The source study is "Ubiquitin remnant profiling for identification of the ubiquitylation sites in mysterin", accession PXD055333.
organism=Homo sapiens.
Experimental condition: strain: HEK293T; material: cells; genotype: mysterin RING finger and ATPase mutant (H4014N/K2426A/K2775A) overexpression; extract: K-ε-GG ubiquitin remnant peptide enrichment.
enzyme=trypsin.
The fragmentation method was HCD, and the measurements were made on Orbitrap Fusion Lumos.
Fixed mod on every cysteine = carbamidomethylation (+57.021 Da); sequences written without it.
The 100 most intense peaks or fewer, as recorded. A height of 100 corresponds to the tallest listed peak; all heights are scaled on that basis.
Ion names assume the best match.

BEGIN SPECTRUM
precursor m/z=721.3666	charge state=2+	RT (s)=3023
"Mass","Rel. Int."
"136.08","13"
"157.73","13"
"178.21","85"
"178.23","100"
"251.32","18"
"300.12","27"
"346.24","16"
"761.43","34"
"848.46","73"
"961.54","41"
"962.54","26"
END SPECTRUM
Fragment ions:
ion	m/z
y6	761.43
y7 +S	848.46
y8 +L	961.54
b3-H2O	300.12
Imm-Y	136.08
y8 M+1	962.54
Assignment: ESTYLSSLK[GG]GSR
Assignment confidence: 90%
Mods: a diglycine remnant of ubiquitin on K9
Molecular formula: C60H100N18O23
Precursor error: -1.5 ppm
Matched intensity: 48%
Backbone bonds with an ion: 3 of 11
Protein match: NGFI-A-binding protein 2 (NAB2, Q15742)
Organism: Homo sapiens
Stretches of unproven order: E1-Y4, S7-R12